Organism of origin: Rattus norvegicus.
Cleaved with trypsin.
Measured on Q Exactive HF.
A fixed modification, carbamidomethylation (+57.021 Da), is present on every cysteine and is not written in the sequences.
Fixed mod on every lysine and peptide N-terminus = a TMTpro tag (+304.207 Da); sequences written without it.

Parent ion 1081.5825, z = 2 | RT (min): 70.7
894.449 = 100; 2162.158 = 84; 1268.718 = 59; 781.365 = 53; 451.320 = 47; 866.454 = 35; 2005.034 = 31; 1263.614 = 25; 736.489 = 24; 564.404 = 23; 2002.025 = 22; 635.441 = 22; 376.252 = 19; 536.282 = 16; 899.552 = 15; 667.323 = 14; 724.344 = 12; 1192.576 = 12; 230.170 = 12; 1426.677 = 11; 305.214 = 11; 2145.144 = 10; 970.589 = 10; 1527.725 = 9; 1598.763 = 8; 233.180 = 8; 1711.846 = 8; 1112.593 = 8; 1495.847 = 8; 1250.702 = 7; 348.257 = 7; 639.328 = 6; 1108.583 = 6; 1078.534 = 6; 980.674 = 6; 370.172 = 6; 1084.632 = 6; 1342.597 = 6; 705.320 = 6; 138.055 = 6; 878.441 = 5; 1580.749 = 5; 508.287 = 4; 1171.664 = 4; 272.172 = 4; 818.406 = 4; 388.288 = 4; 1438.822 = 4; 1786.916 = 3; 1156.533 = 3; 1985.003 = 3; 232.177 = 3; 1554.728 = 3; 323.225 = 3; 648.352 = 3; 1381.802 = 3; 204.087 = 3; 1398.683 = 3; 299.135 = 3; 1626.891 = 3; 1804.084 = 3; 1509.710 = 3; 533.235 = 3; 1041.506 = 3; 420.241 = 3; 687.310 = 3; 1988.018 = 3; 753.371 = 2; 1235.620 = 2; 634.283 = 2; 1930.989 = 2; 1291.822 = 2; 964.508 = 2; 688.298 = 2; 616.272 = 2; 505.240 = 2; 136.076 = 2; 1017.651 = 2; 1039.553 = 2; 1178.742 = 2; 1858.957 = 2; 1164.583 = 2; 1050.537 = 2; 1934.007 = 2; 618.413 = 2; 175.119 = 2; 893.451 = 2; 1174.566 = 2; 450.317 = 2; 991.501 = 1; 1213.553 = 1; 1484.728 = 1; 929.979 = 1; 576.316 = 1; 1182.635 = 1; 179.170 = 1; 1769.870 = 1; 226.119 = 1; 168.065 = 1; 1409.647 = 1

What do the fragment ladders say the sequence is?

The neutral mass calculated from the precursor m/z 1081.5825 and charge 2+ is 2161.150 Da.

Beginning at water plus a proton (19.018), read the y ions from the C-terminus:
y1 451.320: +432.302 = K(+304.21)
y2 564.404: +113.084 = L/I
y3 635.441: +71.037 = A
y4 736.489: +101.048 = T
y5 899.552: +163.063 = Y
y6 970.589: +71.037 = A
y7 1084.632: +114.043 = N
y8 1171.664: +87.032 = S
y9 1268.718: +97.054 = P
y10 1381.802: +113.084 = L/I
y11 1438.822: +57.020 = G
y12 1495.847: +57.025 = G
y13 1626.891: +131.044 = M
y14 1786.916: +160.025 = C(+57.02)
Spacing between the final y ion and MH+: 375.24 = A with the terminal +304.21

b series, N-terminal end first, starting from the mass of a proton (1.007):
b1 376.252: +375.245 = A with the terminal +304.21
b2 536.282: +160.030 = C(+57.02)
b3 667.323: +131.041 = M
b4 724.344: +57.021 = G
b5 781.365: +57.021 = G
b6 894.449: +113.084 = L/I
b7 991.501: +97.052 = P
b8 1078.534: +87.033 = S
b9 1192.576: +114.042 = N
b10 1263.614: +71.038 = A
b11 1426.677: +163.063 = Y
b12 1527.725: +101.048 = T
b13 1598.763: +71.038 = A
b14 1711.846: +113.083 = L/I
From the last b ion to the whole peptide (MH+ - H2O): 432.30 = K(+304.21)

ACMGGLPSNAYTAIK, calculated mass 2161.152 Da, is the peptide that was matched. The steps do not tell L from I, so the letters chosen there are not shown by the ladders.

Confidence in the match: almost certain, 99%
Ion assignments:
y1 451.32
y2 564.40
y3 635.44
y4 736.49
y5 899.55
y6 970.59
y7 1084.63
y8 1171.66
y9 1268.72
y10 1381.80
y11 1438.82
y12 1495.85
y13 1626.89
y14 1786.92
b1 376.25
b2 536.28
b3 667.32
b4 724.34
b5 781.37
b6 894.45
b7 991.50
b8 1078.53
b9 1192.58
b10 1263.61
b11 1426.68
b12 1527.73
b13 1598.76
b14 1711.85
y3-NH3 618.41
y9-H2O 1250.70
b9-H2O 1174.57
b11-NH3 1409.65
b12-H2O 1509.71
b13-H2O 1580.75
a1 348.26
a2 508.29
a3 639.33
a5 753.37
a6 866.45
a8 1050.54
a9 1164.58
a10 1235.62
a11 1398.68
precursor 2162.16
internal PSN 299.14
internal PSNA 370.17
internal PSNAY 533.24
internal PSNAYT 634.28
imm(Y) 136.08
cleaved tag 305.21